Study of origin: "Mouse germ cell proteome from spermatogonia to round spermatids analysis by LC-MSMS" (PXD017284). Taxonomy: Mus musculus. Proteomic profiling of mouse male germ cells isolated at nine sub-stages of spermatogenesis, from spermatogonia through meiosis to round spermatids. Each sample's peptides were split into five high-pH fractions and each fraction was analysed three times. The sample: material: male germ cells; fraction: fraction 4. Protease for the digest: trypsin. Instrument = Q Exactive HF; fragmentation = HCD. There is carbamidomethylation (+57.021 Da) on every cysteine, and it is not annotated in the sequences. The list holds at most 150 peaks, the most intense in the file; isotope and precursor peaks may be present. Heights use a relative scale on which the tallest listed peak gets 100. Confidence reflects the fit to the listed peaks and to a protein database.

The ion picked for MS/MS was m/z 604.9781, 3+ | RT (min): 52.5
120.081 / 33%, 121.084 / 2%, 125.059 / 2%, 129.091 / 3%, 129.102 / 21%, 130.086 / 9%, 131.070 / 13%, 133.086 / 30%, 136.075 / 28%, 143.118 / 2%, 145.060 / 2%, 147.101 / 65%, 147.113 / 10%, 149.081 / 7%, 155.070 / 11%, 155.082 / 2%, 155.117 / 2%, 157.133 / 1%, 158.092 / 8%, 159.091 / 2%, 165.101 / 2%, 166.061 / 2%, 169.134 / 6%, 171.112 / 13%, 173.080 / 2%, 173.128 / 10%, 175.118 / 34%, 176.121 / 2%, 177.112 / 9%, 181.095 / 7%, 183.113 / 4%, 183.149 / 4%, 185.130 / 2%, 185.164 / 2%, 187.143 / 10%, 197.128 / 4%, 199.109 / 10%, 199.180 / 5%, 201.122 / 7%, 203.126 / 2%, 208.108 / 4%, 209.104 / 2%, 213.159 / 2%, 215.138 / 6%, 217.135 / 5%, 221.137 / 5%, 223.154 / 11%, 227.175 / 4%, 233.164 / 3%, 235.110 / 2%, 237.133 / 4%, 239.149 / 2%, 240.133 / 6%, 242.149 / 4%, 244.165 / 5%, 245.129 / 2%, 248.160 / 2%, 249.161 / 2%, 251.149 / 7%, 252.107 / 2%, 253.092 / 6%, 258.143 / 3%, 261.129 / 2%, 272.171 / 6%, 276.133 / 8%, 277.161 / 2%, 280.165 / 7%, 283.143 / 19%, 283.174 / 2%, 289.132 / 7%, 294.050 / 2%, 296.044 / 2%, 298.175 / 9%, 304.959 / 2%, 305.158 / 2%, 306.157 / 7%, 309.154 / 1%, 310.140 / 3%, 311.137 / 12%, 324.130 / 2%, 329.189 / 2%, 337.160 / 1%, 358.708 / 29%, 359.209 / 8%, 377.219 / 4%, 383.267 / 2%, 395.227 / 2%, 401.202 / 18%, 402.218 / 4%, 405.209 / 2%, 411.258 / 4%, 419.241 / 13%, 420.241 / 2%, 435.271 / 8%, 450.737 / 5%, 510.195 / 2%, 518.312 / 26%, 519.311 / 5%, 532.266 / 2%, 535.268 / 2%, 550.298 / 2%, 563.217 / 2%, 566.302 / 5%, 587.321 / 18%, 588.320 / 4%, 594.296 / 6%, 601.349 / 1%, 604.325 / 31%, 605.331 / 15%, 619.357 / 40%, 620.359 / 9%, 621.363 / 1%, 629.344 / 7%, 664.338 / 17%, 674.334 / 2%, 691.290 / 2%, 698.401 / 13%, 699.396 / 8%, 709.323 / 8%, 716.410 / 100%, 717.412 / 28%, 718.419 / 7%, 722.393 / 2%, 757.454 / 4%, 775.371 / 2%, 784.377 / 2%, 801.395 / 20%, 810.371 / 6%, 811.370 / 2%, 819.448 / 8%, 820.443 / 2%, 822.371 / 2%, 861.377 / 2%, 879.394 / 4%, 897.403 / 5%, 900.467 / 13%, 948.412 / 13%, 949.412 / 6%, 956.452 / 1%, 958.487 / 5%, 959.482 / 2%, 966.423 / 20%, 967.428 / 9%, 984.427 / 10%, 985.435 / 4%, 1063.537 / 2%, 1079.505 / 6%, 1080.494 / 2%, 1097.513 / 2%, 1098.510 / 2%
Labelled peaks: 145.06 = b2, 158.09 = y1-NH3, 175.12 = y1, 176.12 = y1 M+1, 240.13 = b3-H2O, 258.14 = b3, 280.17 = internal SLP-H2O, 289.13 = y2-NH3, 298.18 = internal SLP, 306.16 = y2, 324.13 = internal AHD, 337.16 = internal QAH, 358.71 = y6++, 359.21 = y6++ M+1, 402.22 = y3-NH3, 411.26 = internal LPTV, 419.24 = y3, 420.24 = y3 M+1, 518.31 = y4, 519.31 = y4 M+1, 566.30 = a6, 594.30 = b6, 601.35 = y5-H2O, 619.36 = y5, 620.36 = y5 M+1, 621.36 = y5 M+2, 698.40 = y6-H2O, 709.32 = b7, 716.41 = y6, 717.41 = y6 M+1, 718.42 = y6 M+2, 810.37 = b8, 811.37 = b8 M+1, 879.39 = b9-H2O, 897.40 = b9, 966.42 = b10-H2O, 967.43 = b10-H2O M+1, 984.43 = b10, 985.44 = b10 M+1, 1079.51 = b11-H2O, 1080.49 = b11-NH3, 1097.51 = b11, 1098.51 = b11 M+1
ID: GSLQAHDTSSLPTVIMR
Confidence: secure, 99%
PTMs: none; Chemical formula: C76H129N23O26S; Precursor mass error: -4.1 ppm; Explained intensity: 39%; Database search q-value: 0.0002; Source protein: A-kinase anchor protein 13 (Akap13, E9Q394); Location: 1811-1827; Organism: Mus musculus; Observed mass: 1811.912 Da; Order not shown by the fragments: G1-S2, Q4-H6
Further peaks fit a co-eluting peptide: FYVHNDIFR (2+), giving 311.14 = b2, 435.27 = y3, 550.30 = y4, 664.34 = y5, 801.40 = y6, 900.47 = y7